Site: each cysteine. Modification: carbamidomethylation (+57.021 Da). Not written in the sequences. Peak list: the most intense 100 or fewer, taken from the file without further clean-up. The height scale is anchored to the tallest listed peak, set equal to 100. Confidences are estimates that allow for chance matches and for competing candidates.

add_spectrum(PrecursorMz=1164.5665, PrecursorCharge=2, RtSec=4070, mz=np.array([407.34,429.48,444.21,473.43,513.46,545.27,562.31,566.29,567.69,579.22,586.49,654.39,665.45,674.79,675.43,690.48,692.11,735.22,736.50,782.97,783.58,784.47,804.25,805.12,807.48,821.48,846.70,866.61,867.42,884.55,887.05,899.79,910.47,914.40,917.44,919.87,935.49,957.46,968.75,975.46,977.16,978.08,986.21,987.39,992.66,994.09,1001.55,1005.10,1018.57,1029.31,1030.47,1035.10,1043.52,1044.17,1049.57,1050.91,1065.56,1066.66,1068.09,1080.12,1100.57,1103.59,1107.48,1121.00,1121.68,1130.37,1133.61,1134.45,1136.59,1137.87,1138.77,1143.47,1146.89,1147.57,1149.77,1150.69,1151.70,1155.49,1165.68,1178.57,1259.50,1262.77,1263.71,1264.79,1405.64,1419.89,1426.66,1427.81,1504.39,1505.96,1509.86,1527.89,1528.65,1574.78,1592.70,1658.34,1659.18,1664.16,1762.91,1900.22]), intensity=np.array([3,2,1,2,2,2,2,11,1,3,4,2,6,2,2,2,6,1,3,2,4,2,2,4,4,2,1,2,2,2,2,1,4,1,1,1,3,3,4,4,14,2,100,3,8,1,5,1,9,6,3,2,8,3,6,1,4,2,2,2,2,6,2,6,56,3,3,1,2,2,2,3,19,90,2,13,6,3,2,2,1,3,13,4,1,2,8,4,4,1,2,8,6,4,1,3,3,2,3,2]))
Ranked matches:
* ELDPTNMTYITNQAAVHFEK[+6.0201] | 99%
Modified residues: a heavy SILAC label on K20 | Molecular formula: C96[13C]6H156N26O34S | Mass error: -0.6 ppm | Protein: Stress-induced-phosphoprotein 1 (Stip1, Q60864) | Protein positions: 253-272 | Precursor neutral mass: 2327.118 Da | Stretches of unproven order: E1-L2, P4-M7, H17-K20
Assigned peaks:
* 986.21 = y(17)++
* 977.16 = y(17)-H2O++
* 1150.69 = y(10)
* 1263.71 = y(11)
* 566.29 = y(4)
* 1426.66 = y(12)
* 1527.89 = y(13)
* 1043.52 = y(18)++
* 665.45 = y(5)
* 1049.57 = y(9)
* 1151.70 = y(10) isotope
* 1574.78 = b(14)-H2O
* 1264.79 = y(11) isotope
* 807.48 = y(7)
* 1065.56 = b(9)
* 1427.81 = y(12) isotope
* 736.50 = y(6)
* 1762.91 = b(16)
* 935.49 = y(8)
* 1133.61 = y(10)-NH3
* 884.55 = b(8)-H2O
* 1178.57 = b(10)
* 1066.66 = b(9) isotope
* 1134.45 = y(10)-NH3 isotope

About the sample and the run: The sample comes from Mus musculus. Conditions of this sample: strain: TtT/GF; material: cultured cells; silac mix: vehicle (light) and SB431542 TGFβ receptor I inhibitor (heavy); fraction: fraction 4. The proteins had been digested by trypsin. The data come from LTQ Orbitrap. MS2 resolution: low (0.5 m/z tolerance).